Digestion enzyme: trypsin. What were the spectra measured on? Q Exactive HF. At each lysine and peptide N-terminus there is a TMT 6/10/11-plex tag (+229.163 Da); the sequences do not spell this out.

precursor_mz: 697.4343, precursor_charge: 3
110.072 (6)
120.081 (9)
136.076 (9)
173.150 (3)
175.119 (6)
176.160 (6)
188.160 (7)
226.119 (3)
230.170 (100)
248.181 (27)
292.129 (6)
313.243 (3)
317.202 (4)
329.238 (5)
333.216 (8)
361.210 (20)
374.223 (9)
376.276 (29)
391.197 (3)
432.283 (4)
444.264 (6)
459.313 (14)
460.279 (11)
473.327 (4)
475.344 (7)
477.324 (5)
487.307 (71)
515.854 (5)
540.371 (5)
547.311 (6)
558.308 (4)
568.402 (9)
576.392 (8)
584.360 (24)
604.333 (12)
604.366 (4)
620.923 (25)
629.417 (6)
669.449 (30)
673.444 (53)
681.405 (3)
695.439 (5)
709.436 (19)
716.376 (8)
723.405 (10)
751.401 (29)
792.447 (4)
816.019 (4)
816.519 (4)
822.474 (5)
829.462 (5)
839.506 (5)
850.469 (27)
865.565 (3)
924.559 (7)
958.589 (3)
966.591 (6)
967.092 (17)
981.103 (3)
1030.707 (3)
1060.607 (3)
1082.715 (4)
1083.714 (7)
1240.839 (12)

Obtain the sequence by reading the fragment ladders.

The precursor has m/z 697.4343 and charge 3+, which gives a neutral mass of 2089.281 Da.

For the y series, read from the C-terminus and start from water plus a proton (19.018):
y1 376.276: +357.258 = K(+229.16)
y2 475.344: +99.068 = V
y3 576.392: +101.048 = T
y4 673.444: +97.052 = P
y5 1030.707: +357.263 = K(+229.16)
y7 1240.839: +210.132 = tentatively L/I + P, order unknown
End of the y ladder to MH+: 849.45 = an unresolved gap

b ions in order from the N-terminus, measured from a proton (1.007):
b1 361.210: +360.203 = M with the terminal +229.16
b2 460.279: +99.069 = V
b3 547.311: +87.032 = S
b4 604.333: +57.022 = G
b5 751.401: +147.068 = F
b6 850.469: +99.068 = V
b8 1060.607: +210.138 = tentatively L/I + P, order unknown

Reading, N- to C-terminus: MVSGFV<210.138>KPTVK (unresolved stretches are given as masses).

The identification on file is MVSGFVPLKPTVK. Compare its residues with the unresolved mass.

210.138 Da is PL, whose residues add up to 210.137.
The whole peptide comes to 2089.294 Da, against 2089.281 measured.

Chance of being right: 99%
Explained peaks:
  230.170 whole tag
  673.444 y(4)
  669.449 internal-LKPT
  376.276 y(1)
  751.401 b(5)
  850.469 b(6)
  620.923 y(7)^2+
  361.210 b(1)
  709.436 b(9)^2+
  1240.839 y(7)
  604.333 b(4)
  460.279 b(2)
  723.405 a(5)
  568.402 internal-PLK
  120.081 imm. F
  576.392 y(3)
  333.216 a(1)
  475.344 y(2)
  292.129 internal-SGF
  547.311 b(3)
  515.854 y(5)^2+
  822.474 a(6)
  816.519 y(11)^2+ M+1
  432.283 a(2)
  816.019 y(11)^2+
  865.565 internal-PLKPTV
  1030.707 y(5)
  391.197 internal-VSGF
  1060.607 b(8)